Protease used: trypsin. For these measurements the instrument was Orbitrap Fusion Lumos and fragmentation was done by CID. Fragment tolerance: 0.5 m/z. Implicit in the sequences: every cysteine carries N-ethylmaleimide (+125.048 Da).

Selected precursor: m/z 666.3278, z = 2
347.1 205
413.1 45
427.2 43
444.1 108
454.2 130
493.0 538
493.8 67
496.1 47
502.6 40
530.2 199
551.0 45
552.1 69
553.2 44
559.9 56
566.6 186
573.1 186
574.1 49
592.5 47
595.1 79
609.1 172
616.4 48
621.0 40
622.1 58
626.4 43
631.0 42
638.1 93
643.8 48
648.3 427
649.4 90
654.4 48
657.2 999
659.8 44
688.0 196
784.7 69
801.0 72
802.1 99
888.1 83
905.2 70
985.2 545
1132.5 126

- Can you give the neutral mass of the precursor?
  The m/z less the proton mass (1.00728), all multiplied by 2, is 1330.641 Da.

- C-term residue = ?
  Lysine, symbol K.

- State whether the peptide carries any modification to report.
  No, nothing to report.

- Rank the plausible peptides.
  * QAFPSIDEPEAK, firm, 99%

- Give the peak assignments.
  657.2 (precursor-H2O++), 985.2 (y9 or b9), 493.0 (y9++), 347.1 (y3 or b3), 688.0 (y6), 566.6 (y10++), 573.1 (y5), 1132.5 (y10), 444.1 (y4 or b4), 888.1 (b8 or y8), 574.1 (y5 isotope)

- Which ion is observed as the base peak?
  mz=657.2; ion=precursor-H2O++; description=the whole peptide after loss of water

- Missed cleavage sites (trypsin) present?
  None present.

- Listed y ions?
  y5, y6, y9 and y10.

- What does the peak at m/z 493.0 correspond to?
  The signal at m/z 493.0 is annotated y9++: the last 9 residues (PSIDEPEAK), charge 2+.